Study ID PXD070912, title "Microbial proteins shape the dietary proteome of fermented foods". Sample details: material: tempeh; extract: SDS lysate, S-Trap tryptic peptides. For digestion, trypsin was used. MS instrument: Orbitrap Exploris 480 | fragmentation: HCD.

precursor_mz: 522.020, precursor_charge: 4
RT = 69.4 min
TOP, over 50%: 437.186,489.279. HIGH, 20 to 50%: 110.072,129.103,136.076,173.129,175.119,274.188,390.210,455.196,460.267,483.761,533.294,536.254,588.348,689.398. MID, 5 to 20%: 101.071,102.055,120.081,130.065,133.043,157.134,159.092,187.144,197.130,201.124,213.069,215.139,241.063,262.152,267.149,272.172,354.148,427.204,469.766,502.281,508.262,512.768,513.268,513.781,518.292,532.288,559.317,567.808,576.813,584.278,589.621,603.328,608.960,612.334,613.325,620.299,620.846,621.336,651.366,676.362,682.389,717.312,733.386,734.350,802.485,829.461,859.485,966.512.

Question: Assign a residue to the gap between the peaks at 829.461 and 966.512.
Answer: Difference 137.051, in line with histidine (H) (residue mass 137.059).

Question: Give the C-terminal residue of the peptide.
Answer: Arginine, i.e. R.

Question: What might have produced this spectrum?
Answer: SLLRPDFHVSAQNC(cam)WVR
Confidence: 0.99
Also possible: none found

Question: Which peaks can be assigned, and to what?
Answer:
- immonium Q, 101.071
- immonium H, 110.072
- immonium F, 120.081
- immonium C(cam), 133.043
- immonium W, 159.092
- a2, 173.129
- y1, 175.119
- b2, 201.124
- y2, 274.188
- y3, 460.267
- b8^2, 483.761
- b9^2, 533.294
- b10-H2O^2, 567.808
- b10^2, 576.813
- b11-H2O^2, 603.328
- b11^2, 612.334
- y4, 620.299
- b12^2, 676.362
- b6, 682.389
- y5-NH3, 717.312
- b13^2, 733.386
- y5, 734.350
- b7, 829.461
- b8, 966.512

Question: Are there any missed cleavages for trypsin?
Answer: No missed cleavages.

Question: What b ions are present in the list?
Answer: b2, b6, b7, b8, b9, b10, b11, b12 and b13.

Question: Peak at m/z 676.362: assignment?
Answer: The ion at m/z 676.362 is b12^2, corresponding to the first 12 residues (SLLRPDFHVSAQ), charge 2+.

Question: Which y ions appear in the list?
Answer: y1, y2, y3, y4 and y5.